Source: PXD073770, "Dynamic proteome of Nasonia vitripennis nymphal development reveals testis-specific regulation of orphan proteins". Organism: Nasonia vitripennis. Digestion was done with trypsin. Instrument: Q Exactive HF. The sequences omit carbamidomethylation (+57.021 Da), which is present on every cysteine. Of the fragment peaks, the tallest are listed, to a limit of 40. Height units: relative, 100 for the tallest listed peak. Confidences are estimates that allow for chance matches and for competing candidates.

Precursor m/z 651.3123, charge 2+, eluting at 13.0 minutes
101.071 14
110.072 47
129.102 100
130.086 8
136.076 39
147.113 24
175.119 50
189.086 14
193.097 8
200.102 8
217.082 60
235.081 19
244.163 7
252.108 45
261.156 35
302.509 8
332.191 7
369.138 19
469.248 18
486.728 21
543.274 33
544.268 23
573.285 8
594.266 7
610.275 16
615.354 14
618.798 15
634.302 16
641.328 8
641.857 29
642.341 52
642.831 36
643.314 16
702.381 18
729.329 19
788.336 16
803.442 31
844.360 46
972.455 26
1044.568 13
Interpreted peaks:
147.11  y1 +K
261.16  y2 +N
469.25  y4 +AH
729.33  y6 +ME
844.36  y7 +D
972.46  y8 +K
486.73  y8^2+
543.27  y9^2+ +I
217.08  b2 +SE
573.29  b5 +IKD
129.10  y1-H2O
130.09  y1-NH3
189.09  a2
110.07  immonium H
Leading candidate: SEIKDMEAHNK, 99%
Modifications: none | Monoisotopic mass: 1300.6082 Da | Precursor mass error: +1.5 ppm | Cleavages seen: 7 of 10 | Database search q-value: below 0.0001 | From protein: SET domain-containing protein (A0A7M7Q026) | Protein's organism: Nasonia vitripennis | Neutral mass: 1300.610 Da | Order not shown by the fragments: S1-E2, M6-E7, A8-H9